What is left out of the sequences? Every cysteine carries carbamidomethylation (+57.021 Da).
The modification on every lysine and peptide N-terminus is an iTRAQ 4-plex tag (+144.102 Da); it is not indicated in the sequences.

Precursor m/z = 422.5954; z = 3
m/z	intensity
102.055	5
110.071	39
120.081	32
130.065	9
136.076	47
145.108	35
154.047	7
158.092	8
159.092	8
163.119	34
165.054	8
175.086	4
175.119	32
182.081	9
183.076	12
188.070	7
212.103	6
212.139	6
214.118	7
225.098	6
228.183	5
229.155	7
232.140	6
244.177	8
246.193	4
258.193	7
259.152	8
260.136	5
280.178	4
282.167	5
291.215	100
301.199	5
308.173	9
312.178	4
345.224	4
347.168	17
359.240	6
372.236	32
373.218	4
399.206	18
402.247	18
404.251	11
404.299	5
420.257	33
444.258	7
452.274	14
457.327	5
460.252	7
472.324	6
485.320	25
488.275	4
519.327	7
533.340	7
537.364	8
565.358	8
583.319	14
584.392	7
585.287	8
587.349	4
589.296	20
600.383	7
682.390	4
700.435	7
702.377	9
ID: VQIVVYEK (confident, 99%)
Modifications: only the fixed ones
Chemical formula: C54[13C]6H100N12[15N]2O15
Mass error: +0.7 ppm
From protein: Prenylcysteine oxidase 1-like (Pcyox1l, Q8C7K6)
Measured neutral mass: 1264.764 Da
Order taken from the database: none
Marked peaks: 102.055 = immonium E, 136.076 = immonium Y, 145.108 = whole tag, 244.177 = b1, 291.215 = y1, 372.236 = b2, 402.247 = y2-18, 420.257 = y2, 457.327 = a3, 485.320 = b3, 583.319 = y3, 584.392 = b4, 682.390 = y4

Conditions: This sample is of Mus musculus origin. The sample: material: sperm; itraq mix: Cmtm4 knockout and wild type. Cleavage enzyme: trypsin. MS/MS acquired on Q Exactive.